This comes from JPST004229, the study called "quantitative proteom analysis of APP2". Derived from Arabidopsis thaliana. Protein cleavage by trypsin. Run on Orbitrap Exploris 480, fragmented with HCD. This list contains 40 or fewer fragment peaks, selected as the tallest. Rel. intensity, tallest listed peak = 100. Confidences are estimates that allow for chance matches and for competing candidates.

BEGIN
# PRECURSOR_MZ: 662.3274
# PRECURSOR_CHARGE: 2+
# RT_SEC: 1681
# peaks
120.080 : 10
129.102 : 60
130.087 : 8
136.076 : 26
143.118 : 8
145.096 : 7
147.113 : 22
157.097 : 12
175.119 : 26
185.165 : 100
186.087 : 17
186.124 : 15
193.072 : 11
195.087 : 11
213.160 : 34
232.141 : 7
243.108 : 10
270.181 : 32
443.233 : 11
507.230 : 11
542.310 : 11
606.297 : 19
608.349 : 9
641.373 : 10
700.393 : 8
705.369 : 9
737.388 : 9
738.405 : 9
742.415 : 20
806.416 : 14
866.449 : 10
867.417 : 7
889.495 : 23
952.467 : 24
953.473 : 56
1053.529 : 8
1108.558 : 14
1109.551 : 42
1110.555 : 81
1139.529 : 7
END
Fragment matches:
175.119  y1
507.230  y4
606.297  y5
705.369  y6
806.416  y7
953.473  y8
186.087  b2
243.108  b3
443.233  y4-CH4SO
641.373  y6-CH4SO
742.415  y7-CH4SO
270.181  internal VVA
120.080  immonium F
Candidate sequences:
1. ANGQFTVVANM(+15.99)R, probability 0.99
Mods: oxidation on M11
Intensity explained: 29%
Precursor neutral mass: 1322.640 Da
Residues whose order the peaks leave open: A1-N2, A9-M11